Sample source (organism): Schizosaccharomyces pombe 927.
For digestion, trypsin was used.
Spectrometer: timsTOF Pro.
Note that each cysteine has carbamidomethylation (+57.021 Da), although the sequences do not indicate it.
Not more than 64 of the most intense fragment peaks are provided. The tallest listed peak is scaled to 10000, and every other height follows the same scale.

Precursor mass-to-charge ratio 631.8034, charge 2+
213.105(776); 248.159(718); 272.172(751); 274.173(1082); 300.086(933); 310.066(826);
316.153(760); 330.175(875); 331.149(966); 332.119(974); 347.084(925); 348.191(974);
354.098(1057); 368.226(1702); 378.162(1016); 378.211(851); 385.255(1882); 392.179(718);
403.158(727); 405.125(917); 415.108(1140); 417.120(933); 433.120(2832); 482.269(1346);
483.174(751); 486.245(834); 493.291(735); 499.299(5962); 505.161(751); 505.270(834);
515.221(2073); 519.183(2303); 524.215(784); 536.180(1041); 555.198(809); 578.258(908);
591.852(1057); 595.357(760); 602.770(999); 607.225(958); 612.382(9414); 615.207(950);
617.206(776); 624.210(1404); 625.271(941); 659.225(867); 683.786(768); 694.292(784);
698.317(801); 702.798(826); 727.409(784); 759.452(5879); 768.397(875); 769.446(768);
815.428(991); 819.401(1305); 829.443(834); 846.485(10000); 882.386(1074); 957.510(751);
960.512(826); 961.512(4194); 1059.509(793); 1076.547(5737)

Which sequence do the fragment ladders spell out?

The neutral mass is 1261.592 Da for the 2+ precursor at m/z 631.8034.

y series, C-terminal residue first, counted from water plus a proton (19.018):
y2 272.172: +253.154 = perhaps P + R (order unknown)
y3 385.255: +113.083 = L/I
y4 499.299: +114.044 = N
y5 612.382: +113.083 = L/I
y6 759.452: +147.070 = F
y7 846.485: +87.033 = S
y8 961.512: +115.027 = D
y9 1076.547: +115.035 = D
Interval from the last y ion to the full peptide (MH+): 186.05 = perhaps A + D, or E + G (order unknown)

What the steps support is [186.05]DDSFLNL[253.154]; they leave the rest open. Mass does not tell L from I, so L stands for either.

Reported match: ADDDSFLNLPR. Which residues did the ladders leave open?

AD accounts for the 186.05 gap (calc. 186.064).
PR accounts for the 253.154 gap (calc. 253.154).
Peptide mass: 1261.594 Da (calculated).

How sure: 99%
Labelled peaks: y7 = 846.485; y5 = 612.382; y4 = 499.299; y6 = 759.452; y9 = 1076.547; y8 = 961.512; internal DDDS = 433.120; y3 = 385.255; y3-NH3 = 368.226; y4-NH3 = 482.269; internal SFL = 348.191; y9-NH3 = 1059.509; y5-NH3 = 595.357; y2 = 272.172